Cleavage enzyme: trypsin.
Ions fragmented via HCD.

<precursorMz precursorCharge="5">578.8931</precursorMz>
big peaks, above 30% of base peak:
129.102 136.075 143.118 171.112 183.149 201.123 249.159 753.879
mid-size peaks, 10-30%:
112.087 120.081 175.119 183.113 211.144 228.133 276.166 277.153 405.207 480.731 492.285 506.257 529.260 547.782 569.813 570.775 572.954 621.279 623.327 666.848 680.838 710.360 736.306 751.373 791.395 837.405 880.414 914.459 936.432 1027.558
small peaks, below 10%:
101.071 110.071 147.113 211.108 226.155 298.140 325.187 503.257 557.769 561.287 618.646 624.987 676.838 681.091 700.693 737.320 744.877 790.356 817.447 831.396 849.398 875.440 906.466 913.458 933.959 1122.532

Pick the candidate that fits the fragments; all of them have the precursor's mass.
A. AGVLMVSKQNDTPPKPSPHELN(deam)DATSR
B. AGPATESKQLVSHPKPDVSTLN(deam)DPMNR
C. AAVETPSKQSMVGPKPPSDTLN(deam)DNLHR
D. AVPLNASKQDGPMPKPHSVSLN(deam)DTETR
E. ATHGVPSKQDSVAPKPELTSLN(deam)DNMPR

Option D: AVPLNASKQDGPMPKPHSVSLN(deam)DTETR. Matched b and y ions stand at 3 for A, 1 for B, 2 for C, 13 for D and 2 for E.

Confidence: very high, 99%
Annotation: 175.119 [y1], 276.166 [y2], 405.207 [y3], 506.257 [y4], 621.279 [y5], 736.306 [y6], 849.398 [y7], 936.432 [y8], 1122.532 [y10], 791.395 [y14^2], 933.959 [y17^2], 837.405 [y23^3], 171.112 [b2], 831.396 [y7-H2O], 143.118 [a2], 325.187 [PLN internal], 101.071 [imm. Q], 110.071 [imm. H], 112.087 [imm. R-NH3]